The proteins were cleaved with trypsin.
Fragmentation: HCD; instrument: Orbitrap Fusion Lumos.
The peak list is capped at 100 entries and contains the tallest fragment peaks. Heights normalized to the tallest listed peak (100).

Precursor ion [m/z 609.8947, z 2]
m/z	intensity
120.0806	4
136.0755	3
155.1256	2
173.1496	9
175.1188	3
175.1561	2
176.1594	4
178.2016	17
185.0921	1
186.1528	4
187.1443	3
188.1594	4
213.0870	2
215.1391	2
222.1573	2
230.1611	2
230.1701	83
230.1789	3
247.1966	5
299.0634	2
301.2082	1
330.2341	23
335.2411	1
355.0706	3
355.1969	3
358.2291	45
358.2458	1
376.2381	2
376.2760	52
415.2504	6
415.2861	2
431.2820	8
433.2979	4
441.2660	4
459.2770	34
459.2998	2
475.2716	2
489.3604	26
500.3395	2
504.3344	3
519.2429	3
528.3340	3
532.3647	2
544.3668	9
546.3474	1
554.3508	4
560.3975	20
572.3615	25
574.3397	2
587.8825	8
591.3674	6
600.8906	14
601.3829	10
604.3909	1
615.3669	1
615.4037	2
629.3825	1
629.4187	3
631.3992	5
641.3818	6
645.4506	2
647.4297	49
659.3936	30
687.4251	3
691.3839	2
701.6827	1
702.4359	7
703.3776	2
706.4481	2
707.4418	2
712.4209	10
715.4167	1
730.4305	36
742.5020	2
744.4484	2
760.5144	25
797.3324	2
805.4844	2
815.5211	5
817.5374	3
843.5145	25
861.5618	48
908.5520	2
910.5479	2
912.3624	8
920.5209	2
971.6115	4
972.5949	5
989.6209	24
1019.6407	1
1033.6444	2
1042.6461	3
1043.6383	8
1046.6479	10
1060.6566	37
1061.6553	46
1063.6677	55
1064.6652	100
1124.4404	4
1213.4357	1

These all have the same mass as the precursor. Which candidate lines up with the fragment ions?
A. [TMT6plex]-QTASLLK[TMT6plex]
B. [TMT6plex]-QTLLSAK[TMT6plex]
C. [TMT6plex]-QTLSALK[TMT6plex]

C

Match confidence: high
Matched peaks: [(187.14, "int(TL-CO)"), (215.14, "int(TL)"), (230.17, "whole tag"), (330.23, "a1+"), (358.23, "b1+"), (376.28, "y1+"), (431.28, "y6++"), (441.27, "b2-H2O+"), (459.28, "b2+"), (489.36, "y2+"), (544.37, "a3+"), (554.35, "b3-H2O+"), (560.40, "y3+"), (572.36, "b3+"), (600.89, "prec-H2O++"), (601.38, "prec-NH3++"), (629.42, "y4-H2O+"), (631.40, "a4+"), (641.38, "b4-H2O+"), (647.43, "y4+"), (659.39, "b4+"), (702.44, "a5+"), (712.42, "b5-H2O+"), (730.43, "b5+"), (742.50, "y5-H2O+"), (760.51, "y5+"), (815.52, "a6+"), (843.51, "b6+"), (861.56, "y6+")]